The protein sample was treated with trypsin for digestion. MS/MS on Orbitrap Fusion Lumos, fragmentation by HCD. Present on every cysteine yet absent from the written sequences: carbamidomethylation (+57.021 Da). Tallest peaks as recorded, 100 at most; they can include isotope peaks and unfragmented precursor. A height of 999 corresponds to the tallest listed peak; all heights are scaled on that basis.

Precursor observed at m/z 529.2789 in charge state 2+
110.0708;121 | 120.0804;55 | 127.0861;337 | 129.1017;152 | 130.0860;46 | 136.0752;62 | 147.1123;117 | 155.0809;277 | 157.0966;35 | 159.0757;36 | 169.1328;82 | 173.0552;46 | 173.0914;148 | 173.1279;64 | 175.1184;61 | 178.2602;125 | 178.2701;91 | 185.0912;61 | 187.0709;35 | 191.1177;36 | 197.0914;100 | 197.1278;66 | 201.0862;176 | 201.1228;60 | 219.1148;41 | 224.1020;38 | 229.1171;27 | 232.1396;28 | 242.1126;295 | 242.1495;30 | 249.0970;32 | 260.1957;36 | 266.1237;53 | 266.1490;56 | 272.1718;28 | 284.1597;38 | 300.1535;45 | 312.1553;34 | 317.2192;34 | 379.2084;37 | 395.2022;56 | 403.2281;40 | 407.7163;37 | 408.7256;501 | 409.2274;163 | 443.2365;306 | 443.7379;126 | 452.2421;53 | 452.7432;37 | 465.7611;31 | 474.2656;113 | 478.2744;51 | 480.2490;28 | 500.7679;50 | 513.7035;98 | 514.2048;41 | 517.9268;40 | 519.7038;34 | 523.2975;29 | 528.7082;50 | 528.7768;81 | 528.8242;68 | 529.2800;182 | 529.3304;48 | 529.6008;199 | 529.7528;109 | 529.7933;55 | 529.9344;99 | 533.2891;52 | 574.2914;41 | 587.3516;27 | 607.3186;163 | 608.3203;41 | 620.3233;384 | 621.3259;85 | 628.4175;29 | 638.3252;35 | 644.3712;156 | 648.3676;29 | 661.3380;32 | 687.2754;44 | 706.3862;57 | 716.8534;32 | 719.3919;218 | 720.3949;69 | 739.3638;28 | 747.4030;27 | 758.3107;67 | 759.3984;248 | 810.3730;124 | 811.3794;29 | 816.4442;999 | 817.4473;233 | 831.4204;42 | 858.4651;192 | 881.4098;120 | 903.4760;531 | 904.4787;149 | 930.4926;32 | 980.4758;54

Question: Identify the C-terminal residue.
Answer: K, lysine.

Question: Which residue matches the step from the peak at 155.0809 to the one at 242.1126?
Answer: The residue matching the gap of 87.0317 is serine (S), residue mass 87.0320.

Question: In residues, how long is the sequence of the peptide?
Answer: Residue count: 11.

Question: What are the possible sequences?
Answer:
- GPSPVSSEGIK [almost certain, 99%]

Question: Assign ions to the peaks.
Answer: y8 = 816.4442; y9 = 903.4760; y8++ = 408.7256; y6 = 620.3233; a2 = 127.0861; y9-H2O++ = 443.2365; b3 = 242.1126; b2 = 155.0809; y8 13C = 817.4473; y7 = 719.3919; p++ = 529.2800; y8++ 13C = 409.2274; y1-H2O = 129.1017; y9 13C = 904.4787; y9-H2O++ 13C = 443.7379; y1 = 147.1123; y6 13C = 621.3259; internal-PV-CO = 169.1328; y7 13C = 720.3949; internal-PV = 197.1278; internal-PS = 185.0912; internal-SPV-H2O = 266.1490; y9++ = 452.2421; y5 = 533.2891; y10++ = 500.7679; y1-NH3 = 130.0860; internal-EGI = 300.1535; b3-H2O = 224.1020; internal-SPV = 284.1597; y9++ 13C = 452.7432; y2 = 260.1957; internal-EG-CO = 159.0757; internal-PS-CO = 157.0966; internal-EG = 187.0709; y3 = 317.2192